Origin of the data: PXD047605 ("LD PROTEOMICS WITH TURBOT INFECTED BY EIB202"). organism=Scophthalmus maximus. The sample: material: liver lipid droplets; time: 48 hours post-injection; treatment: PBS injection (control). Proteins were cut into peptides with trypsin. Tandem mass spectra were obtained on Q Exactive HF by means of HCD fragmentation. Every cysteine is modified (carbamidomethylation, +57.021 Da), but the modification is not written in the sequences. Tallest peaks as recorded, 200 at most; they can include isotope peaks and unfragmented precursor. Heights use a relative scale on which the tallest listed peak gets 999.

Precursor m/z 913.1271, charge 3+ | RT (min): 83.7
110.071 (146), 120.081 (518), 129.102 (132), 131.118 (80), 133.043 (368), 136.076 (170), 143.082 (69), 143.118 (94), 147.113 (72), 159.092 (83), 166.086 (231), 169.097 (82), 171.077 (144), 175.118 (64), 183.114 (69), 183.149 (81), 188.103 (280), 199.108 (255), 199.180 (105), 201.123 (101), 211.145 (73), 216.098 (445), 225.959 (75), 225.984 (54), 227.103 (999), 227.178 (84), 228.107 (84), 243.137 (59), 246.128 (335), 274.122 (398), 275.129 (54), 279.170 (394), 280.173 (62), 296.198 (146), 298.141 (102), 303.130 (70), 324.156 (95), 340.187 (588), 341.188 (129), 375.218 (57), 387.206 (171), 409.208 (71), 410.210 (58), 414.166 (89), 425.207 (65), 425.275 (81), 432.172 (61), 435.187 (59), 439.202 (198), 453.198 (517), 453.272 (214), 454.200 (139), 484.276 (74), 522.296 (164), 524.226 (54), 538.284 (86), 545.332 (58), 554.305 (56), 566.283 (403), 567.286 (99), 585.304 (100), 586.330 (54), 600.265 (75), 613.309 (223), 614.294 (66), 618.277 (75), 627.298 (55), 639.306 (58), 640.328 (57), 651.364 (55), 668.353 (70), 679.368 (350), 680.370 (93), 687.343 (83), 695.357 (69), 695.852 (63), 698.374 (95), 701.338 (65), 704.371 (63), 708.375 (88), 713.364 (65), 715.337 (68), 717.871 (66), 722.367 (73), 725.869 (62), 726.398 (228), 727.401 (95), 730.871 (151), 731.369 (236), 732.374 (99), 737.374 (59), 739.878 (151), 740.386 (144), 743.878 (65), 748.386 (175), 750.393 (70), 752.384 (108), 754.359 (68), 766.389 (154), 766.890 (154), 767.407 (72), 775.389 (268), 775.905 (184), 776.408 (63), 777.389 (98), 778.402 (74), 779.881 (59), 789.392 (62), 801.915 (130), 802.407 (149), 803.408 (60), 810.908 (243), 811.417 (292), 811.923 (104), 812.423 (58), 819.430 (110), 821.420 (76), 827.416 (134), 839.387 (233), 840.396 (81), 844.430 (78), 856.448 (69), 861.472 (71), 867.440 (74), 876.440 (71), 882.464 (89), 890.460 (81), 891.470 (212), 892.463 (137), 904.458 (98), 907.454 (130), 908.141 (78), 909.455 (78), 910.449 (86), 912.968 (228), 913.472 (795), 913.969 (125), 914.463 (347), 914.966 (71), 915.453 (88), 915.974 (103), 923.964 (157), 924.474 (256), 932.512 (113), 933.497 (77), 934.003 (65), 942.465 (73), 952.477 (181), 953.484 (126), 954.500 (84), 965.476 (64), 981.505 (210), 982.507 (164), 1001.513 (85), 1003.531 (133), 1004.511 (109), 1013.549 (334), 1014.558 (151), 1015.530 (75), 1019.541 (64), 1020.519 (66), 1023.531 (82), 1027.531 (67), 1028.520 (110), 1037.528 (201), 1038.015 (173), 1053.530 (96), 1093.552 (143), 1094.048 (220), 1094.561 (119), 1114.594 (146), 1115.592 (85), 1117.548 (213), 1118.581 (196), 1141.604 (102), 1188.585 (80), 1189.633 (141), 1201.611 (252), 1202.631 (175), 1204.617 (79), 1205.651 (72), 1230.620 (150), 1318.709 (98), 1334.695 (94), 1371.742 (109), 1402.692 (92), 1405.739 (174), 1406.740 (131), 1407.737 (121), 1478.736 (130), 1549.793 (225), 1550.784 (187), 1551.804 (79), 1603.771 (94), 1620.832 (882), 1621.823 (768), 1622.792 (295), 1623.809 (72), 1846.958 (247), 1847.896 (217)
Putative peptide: NTSESVLLHPLDTAAAPEPELLCIF (fairly high)
Mods: only the fixed ones
Calculated monoisotopic mass: 2736.3680 Da
Cleavages seen: 17 of 24
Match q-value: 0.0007
Peptide ends: one end was not made by the enzyme
Stretches of unproven order: N1-T2, S5-V6, P10-T13, P19-L21
Fragment ions:
imm. H 110.07
imm. F 120.08
imm. C(cam) 133.04
y1 166.09
a2 188.10
b2 216.10
y2 279.17
y2 isotope 280.17
int. APE 298.14
b3 303.13
int. PEP 324.16
int. PEL 340.19
int. PEL isotope 341.19
int. LLC 387.21
b4-H2O 414.17
b4 432.17
y3 439.20
int. PEPE 453.20
int. PELL 453.27
int. PEPE isotope 454.20
int. PEPEL 566.28
int. PEPEL isotope 567.29
b6-H2O 600.27
b6 618.28
int. PEPELL 679.37
int. PEPELL isotope 680.37
b13-H2O++ 695.36
b13++ 704.37
b14-H2O++ 730.87
b7 731.37
b7 isotope 732.37
b14++ 739.88
b14++ isotope 740.39
b15-H2O++ 766.39
b15-H2O++ isotope 766.89
b15++ 775.39
b16-H2O++ 801.92
b16-NH3++ 802.41
b16++ 810.91
b16++ isotope 811.42
b16++ 2nd isotope 811.92
y22+++ 812.42
b8-NH3 827.42
b8 844.43
y7 891.47
precursor-NH3+++ 907.45
b18-NH3++ 915.45
b18++ 923.96
b9 981.51
b9 isotope 982.51
y8 1020.52
b21++ 1093.55
b21++ isotope 1094.05
y9 1117.55
y10 1188.59
b14 1478.74
b15 1549.79
b15 isotope 1550.78
b16-NH3 1603.77
b16 1620.83
b16 isotope 1621.82